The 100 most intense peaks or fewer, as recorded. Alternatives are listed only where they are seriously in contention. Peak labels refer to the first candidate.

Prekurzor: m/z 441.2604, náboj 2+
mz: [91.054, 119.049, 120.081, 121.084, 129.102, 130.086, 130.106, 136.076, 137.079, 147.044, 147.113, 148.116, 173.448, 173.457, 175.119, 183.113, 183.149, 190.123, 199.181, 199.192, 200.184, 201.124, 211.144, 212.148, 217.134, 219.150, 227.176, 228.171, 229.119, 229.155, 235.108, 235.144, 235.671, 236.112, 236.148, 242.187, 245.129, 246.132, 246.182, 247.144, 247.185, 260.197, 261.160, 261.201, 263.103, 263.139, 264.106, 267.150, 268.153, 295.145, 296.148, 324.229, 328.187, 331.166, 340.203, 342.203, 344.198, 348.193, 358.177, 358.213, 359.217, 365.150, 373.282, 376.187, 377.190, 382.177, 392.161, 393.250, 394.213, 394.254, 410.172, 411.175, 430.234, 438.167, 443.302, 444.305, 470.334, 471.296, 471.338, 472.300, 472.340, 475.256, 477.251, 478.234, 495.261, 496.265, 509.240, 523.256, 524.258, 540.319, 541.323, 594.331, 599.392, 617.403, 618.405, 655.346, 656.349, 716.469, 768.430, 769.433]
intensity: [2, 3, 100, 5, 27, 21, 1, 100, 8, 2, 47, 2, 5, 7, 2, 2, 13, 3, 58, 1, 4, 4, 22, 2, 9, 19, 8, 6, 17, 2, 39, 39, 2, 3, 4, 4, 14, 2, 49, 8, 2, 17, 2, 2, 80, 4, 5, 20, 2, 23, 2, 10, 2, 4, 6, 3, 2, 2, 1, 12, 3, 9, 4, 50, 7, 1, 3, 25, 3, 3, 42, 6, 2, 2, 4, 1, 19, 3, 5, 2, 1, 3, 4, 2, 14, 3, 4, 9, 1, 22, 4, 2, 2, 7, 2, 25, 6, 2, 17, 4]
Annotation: 147.11 [y1 +K], 246.18 [y2 +V], 393.25 [y3 +F], 540.32 [y4 +F], 655.35 [y5 +D], 768.43 [y6 +L], 227.18 [b2 +IL], 342.20 [b3 +D], 129.10 [y1-H2O], 130.09 [y1-NH3], 228.17 [y2-H2O], 229.16 [y2-NH3], 199.18 [a2], 376.19 [internal LDF], 394.21 [internal FFV], 410.17 [internal DFF], 509.24 [internal DFFV], 523.26 [internal LDFF], 120.08 [immonium F], 121.08 [immonium F M+1], 130.11 [y1-H2O M+1], 148.12 [y1 M+1], 200.18 [a2 M+1], 247.19 [y2 M+1], 377.19 [internal LDF M+1], 394.25 [y3 M+1], 411.18 [internal DFF M+1], 524.26 [internal LDFF M+1], 541.32 [y4 M+1], 656.35 [y5 M+1], 769.43 [y6 M+1]
Interpretation: ILDFFVK
Estimated confidence: high
Other possibilities: none found
Modifications: none
Molecular formula: C45H68N8O10
Monoisotopic mass: 880.5058 Da
Mass error: +0.5 ppm
Explained intensity: 47%
Bond coverage: 6 of 6
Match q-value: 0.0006
From protein: Glutamate racemase (murI, Q8REE6)
Protein positions: 60-66
Measured neutral mass: 880.506 Da
Residues the ladder does not order: none

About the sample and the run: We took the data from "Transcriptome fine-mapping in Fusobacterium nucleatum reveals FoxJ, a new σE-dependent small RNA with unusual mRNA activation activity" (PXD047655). Species of origin: Fusobacterium nucleatum subsp. nucleatum ATCC 23726. Enzyme: trypsin. Mass spectrometer: Orbitrap Fusion. Fragmentation method: HCD.